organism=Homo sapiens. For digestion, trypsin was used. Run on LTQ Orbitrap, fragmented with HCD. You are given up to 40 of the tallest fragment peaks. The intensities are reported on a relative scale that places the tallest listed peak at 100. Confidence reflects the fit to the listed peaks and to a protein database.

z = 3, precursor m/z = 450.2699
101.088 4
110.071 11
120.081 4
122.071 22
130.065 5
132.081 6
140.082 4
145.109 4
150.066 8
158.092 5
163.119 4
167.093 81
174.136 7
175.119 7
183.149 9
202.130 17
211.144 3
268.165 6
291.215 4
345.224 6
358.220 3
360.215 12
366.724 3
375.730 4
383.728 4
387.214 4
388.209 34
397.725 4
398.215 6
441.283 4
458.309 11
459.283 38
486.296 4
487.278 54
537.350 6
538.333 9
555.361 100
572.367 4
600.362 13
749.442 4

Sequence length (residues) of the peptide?
A total of 10 residues.

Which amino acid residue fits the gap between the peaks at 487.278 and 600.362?
Gap of 113.084 observed, consistent with residue mass 113.084 for leucine or isoleucine (L/I).

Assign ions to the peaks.
110.07 is imm H, 145.11 is cleaved tag, 158.09 is y1-17, 174.14 is a1, 175.12 is y1, 183.15 is internal-PL-28, 202.13 is b1, 211.14 is internal-PL, 268.17 is internal-PLG, 345.22 is y3, 360.22 is a2, 388.21 is b2, 397.73 is b5^2, 441.28 is y4-17, 458.31 is y4, 459.28 is a3, 487.28 is b3, 538.33 is y5-17, 555.36 is y5, 572.37 is a4, 600.36 is b4, 749.44 is y6

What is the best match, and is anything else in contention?
[iTRAQ4plex]-GWVIH[Carbamidomethyl]PLGLR
ID confidence: 0.90
Other contenders: nothing close

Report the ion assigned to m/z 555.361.
The peak at m/z 555.361 is y5: the last 5 residues (PLGLR), charge 1+.

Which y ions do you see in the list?
y1, y3, y4, y5 and y6.

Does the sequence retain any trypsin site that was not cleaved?
No.

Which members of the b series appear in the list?
b1, b2, b3, b4 and b5.